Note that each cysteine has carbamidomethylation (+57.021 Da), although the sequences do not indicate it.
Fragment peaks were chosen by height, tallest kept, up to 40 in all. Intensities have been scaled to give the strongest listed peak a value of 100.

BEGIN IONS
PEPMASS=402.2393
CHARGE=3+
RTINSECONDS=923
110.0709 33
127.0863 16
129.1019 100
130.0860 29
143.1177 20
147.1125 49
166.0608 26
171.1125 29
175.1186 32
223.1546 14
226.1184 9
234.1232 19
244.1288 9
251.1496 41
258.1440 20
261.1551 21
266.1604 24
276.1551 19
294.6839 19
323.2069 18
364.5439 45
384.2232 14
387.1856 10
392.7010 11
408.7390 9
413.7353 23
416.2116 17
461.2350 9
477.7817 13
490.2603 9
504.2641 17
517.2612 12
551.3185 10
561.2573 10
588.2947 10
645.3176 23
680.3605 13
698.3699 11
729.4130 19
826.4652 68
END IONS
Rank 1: LHKPPKVQ[Deamidated]EK (99%)
Mods: deamidation on Q8
Calculated mass: 1203.6976 Da
Cleavages seen: 7 of 9
Protein: Alpha-actinin-1 (ACTN1, P12814)
Residues: 322-331
Organism: Homo sapiens
Order taken from the database: P5-K6, V7-Q8
Identified fragments: imm(H) 110.0709, y1-18 129.1019, y1-17 130.0860, y1 147.1125, a2 223.1546, b2 251.1496, y2-18 258.1440, y2 276.1551, int KPP 323.2069, y9^3+ 364.5439, y3-18 387.1856, y7^2+ 413.7353, y8^2+ 477.7817, y4 504.2641, int PPKVQ[Deamidated] 551.3185, int PPKVQ[Deamidated]E 680.3605, y6 729.4130, y7 826.4652

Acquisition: This one is from Homo sapiens. Recorded for this sample: clinical group: histologically normal; time: adult; material: platelets; extract: SDS-PAGE gel protein fractionation; method: gel fractionation, LTQ Orbitrap Elite; fraction: 05. The proteins were cleaved with trypsin. Fragmentation by HCD.